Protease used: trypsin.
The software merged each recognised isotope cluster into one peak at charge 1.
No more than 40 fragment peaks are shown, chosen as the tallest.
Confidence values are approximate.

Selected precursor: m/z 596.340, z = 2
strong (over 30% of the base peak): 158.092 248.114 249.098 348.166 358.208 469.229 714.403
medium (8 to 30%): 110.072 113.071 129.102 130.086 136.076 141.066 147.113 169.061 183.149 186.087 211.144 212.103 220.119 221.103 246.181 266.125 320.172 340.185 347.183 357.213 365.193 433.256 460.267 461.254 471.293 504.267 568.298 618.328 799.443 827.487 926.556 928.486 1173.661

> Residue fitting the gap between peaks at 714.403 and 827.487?
The difference is 113.084, which corresponds to leucine or isoleucine (L/I), residue mass 113.084.

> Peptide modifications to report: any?
Modifications to report: none.

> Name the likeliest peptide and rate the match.
QHVIPLEEVK - very strong, 99%

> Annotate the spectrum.
110.072 imm. H, 129.102 y1-18, 130.086 y1-17, 147.113 y1, 183.149 int IP-28, 211.144 int IP, 246.181 y2, 248.114 b2-18, 249.098 b2-17, 266.125 b2, 340.185 int PLE, 347.183 b3-18, 348.166 b3-17, 357.213 y3-18, 365.193 b3, 460.267 b4-18, 461.254 b4-17, 469.229 int PLEE, 504.267 y4, 568.298 int PLEEV, 714.403 y6, 799.443 b7-18, 827.487 y7, 926.556 y8, 928.486 b8-18